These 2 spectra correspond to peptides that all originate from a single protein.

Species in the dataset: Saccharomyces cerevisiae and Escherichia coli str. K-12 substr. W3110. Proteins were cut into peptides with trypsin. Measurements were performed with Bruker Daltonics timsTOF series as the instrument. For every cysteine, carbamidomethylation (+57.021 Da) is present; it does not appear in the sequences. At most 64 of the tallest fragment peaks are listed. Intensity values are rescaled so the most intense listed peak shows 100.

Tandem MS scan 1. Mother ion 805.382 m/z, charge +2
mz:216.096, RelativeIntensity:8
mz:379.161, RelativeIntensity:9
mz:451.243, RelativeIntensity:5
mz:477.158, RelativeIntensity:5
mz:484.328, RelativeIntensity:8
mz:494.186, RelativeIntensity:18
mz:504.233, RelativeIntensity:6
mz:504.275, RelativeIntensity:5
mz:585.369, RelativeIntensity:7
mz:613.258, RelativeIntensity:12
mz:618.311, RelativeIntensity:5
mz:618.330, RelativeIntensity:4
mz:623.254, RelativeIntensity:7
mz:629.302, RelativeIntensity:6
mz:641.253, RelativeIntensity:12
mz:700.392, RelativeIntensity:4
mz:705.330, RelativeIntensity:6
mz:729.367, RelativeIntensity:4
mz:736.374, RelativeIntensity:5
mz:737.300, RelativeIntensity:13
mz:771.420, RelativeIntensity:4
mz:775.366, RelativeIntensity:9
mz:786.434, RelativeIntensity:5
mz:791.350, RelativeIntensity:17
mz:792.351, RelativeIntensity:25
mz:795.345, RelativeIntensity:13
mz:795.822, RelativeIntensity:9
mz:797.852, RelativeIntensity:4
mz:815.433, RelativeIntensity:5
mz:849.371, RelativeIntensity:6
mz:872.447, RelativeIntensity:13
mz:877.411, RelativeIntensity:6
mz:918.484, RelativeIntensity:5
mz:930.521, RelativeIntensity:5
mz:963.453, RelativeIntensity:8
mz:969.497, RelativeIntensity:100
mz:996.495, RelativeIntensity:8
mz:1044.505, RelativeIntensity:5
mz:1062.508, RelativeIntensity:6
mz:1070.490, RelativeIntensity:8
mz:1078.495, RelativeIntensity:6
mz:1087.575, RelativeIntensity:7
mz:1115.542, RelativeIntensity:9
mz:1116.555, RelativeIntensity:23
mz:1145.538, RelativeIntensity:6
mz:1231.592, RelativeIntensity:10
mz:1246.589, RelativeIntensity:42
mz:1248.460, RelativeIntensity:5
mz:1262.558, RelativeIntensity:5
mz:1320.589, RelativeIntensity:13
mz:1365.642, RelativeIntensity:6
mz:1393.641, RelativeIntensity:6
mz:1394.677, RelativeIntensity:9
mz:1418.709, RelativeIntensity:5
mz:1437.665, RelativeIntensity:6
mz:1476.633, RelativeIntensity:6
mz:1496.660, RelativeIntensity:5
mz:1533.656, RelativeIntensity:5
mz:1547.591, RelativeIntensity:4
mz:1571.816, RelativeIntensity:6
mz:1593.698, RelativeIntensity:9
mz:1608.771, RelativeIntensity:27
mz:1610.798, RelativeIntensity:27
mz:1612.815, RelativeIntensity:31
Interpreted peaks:
484.33  y4
585.37  y5 +T
700.39  y6 +D
815.43  y7 +D
872.45  y8 +G
969.50  y9 +P
1116.56  y10 +F
1231.59  y11 +D
1394.68  y12 +Y
216.10  b2 +SQ
379.16  b3 +Y
494.19  b4 +D
641.25  b5 +F
795.35  b7 +PG
477.16  b4-NH3
623.25  b5-H2O
613.26  a5
Suggested sequence: SQYDFPGDDTPIVR (0.99)

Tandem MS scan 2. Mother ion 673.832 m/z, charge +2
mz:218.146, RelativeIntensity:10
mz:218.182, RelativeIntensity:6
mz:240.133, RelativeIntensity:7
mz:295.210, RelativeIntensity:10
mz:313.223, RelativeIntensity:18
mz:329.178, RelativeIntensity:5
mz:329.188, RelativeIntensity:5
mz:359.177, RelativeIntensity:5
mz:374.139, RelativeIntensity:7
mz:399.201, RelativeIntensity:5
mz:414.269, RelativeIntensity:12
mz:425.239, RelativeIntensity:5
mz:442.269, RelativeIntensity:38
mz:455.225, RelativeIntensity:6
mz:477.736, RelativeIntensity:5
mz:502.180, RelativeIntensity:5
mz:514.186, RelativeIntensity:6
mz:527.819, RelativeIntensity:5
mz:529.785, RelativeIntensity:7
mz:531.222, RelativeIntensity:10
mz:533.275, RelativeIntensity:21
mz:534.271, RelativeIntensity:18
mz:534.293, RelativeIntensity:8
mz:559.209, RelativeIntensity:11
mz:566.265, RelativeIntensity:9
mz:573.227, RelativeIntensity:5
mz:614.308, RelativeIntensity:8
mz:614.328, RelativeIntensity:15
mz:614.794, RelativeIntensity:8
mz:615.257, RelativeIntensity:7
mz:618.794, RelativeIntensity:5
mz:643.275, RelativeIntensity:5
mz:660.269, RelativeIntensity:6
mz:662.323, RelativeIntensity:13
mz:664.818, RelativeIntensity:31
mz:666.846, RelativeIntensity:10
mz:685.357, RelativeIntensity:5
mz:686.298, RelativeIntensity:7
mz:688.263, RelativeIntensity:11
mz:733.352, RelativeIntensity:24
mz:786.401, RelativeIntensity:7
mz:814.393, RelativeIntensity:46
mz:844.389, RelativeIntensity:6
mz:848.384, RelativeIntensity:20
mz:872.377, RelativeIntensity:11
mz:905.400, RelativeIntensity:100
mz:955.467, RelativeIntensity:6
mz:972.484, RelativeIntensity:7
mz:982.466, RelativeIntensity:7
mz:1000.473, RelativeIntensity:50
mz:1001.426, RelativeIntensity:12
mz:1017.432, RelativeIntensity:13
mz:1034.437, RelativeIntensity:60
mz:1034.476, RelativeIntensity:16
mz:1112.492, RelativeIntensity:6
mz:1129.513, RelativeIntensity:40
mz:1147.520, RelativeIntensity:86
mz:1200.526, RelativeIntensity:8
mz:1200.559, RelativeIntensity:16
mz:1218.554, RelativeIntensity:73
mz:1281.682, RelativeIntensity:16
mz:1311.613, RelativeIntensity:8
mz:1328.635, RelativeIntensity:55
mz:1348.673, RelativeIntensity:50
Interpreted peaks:
218.15  y2 +AK
533.28  y4 +WE
662.32  y5 +E
733.35  y6 +A
848.38  y7 +D
905.40  y8 +G
1034.44  y9 +E
1147.52  y10 +L
1218.55  y11 +A
313.22  b3 +KAL
442.27  b4 +E
614.31  b6 +GD
685.36  b7 +A
814.39  b8 +E
1000.47  b9 +W
1129.51  b10 +E
1200.56  b11 +A
329.18  y3-H2O
1017.43  y9-NH3
295.21  b3-H2O
425.24  b4-NH3
982.47  b9-H2O
1112.49  b10-NH3
414.27  a4
786.40  a8
972.48  a9
664.82  precursor-H2O++
Suggested sequence: KALEGDAEWEAK (0.99)

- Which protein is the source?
  Elongation factor Tu (tufA, P0A6N3, Escherichia coli).

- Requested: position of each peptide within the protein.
  SQYDFPGDDTPIVR (159-172), KALEGDAEWEAK (177-188).

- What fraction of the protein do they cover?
  7% (26 of 394 residues).